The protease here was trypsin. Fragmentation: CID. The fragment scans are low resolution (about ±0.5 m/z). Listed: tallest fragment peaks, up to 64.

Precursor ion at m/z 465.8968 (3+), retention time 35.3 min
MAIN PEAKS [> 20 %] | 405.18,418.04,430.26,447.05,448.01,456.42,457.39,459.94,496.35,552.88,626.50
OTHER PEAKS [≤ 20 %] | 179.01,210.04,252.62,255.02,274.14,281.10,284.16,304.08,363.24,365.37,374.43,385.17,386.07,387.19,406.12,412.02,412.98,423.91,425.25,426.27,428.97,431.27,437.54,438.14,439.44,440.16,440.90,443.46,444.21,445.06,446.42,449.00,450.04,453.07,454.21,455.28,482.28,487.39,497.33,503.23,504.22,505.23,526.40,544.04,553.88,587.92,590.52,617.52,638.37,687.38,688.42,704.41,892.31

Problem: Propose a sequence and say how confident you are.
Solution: {"GSFLDKDEVTER": 0.99}

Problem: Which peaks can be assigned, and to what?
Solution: p-H2O+++ 459.94; y8++ or b9++ 496.35; y10++ 626.50; y9++ 552.88; y3 or b4 405.18; y10+++ 418.04; b8++ or y11+++ 447.05; b9-H2O++ or y8-H2O++ 487.39; y4 504.22; b3-H2O 274.14; b8 892.31; y4 iso1 505.23; y2 304.08

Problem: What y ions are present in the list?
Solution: y2, y4, y9 and y10.

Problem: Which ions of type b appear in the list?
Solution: b8.

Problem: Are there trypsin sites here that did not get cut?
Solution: 1, located after K6.

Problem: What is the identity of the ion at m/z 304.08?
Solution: The peak at m/z 304.08 is y2: the last 2 residues (ER), charge 1+.